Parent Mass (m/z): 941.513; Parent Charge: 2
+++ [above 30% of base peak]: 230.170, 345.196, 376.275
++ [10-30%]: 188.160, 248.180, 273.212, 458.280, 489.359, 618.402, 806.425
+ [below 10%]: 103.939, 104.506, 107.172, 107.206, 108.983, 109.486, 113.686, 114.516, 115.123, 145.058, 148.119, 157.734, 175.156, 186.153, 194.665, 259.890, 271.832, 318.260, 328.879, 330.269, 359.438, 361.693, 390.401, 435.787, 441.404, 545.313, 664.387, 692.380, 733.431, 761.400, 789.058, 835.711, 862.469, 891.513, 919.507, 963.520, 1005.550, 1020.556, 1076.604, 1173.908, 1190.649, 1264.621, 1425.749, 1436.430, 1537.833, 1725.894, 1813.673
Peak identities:
376.275	y1
489.359	y2
618.402	y3
733.431	y4
862.469	y5
963.520	y6
1076.604	y7
1190.649	y8
1537.833	y11
345.196	b1
458.280	b2
545.313	b3
692.380	b4
806.425	b5
919.507	b6
1020.556	b7
1264.621	b9
664.387	a4
891.513	a6
230.170	whole tag
Possible peptides:
- (tmt)-N(deam)LSFNITEDELK(tmt) [0.99]
Bond coverage: 11 of 11
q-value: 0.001
Protein: Nucleolin (Ncl, P09405)
Protein positions: 401-412
Observed mass: 1881.011 Da
Order taken from the database: none

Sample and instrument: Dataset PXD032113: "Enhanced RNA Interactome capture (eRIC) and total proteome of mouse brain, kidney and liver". The sample was sourced from Mus musculus. Organ cryosections UV-crosslinked (254 nm) or not, lysed, poly(A) RNPs captured on LNA2.T beads and RNase-eluted; SP3 digestion, TMT10plex labelling, high-pH fractionation; nano-LC C18 on Orbitrap Fusion Lumos, positive DDA. Sample details: strain: C57BL/6J; genotype: wild type. Proteolytic enzyme: trypsin. For these measurements the instrument was Orbitrap Fusion Lumos.